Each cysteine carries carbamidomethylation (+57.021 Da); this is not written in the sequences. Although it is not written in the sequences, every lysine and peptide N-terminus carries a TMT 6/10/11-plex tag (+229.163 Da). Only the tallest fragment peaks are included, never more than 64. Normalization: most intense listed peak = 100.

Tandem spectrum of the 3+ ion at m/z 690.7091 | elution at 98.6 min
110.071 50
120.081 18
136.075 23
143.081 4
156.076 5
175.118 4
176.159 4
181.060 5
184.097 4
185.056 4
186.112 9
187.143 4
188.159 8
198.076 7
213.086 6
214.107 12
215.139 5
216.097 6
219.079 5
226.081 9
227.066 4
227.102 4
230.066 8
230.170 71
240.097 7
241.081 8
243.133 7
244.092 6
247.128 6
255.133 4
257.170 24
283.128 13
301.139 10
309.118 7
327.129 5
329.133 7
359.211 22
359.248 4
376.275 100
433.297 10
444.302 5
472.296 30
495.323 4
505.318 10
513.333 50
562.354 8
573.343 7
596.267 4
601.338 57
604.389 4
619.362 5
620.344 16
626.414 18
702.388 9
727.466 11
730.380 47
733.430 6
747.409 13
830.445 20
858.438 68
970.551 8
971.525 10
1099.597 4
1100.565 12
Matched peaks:
y1	376.275
y2	513.333
y2++	257.170
y3	626.414
y4	727.466
y6	970.551
y7	1099.597
b1	359.211
b2	472.296
b3	601.338
b4	730.380
b5	858.438
b6	971.525
b7	1100.565
y1-NH3	359.248
y2-H2O	495.323
a2	444.302
a3	573.343
a4	702.388
a5	830.445
int. TL-CO	187.143
int. TL	215.139
int. EN-CO	216.097
int. EN-H2O	226.081
int. LE	243.133
int. EN	244.092
imm. H	110.071
tag ion	230.170
Leading candidate: ELEEQLENETLHK, secure
PTMs: only the fixed ones
Formula: C84[13C]8H150N20[15N]2O31
Explained intensity: 71%
Bonds covered: 11 of 12
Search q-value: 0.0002
From protein: Shootin-1 (SHTN1, A0MZ66)
Organism: Homo sapiens
Measured neutral mass: 2069.105 Da
Residues whose order the peaks leave open: N8-E9

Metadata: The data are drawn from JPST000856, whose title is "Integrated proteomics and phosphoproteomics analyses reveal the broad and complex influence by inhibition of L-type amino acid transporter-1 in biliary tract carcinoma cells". The sample is from Homo sapiens. Sample details: strain: KKU-213; material: biliary tract cancer cells; extract: whole proteome. Cleaved with trypsin. The measurements were made on Q Exactive.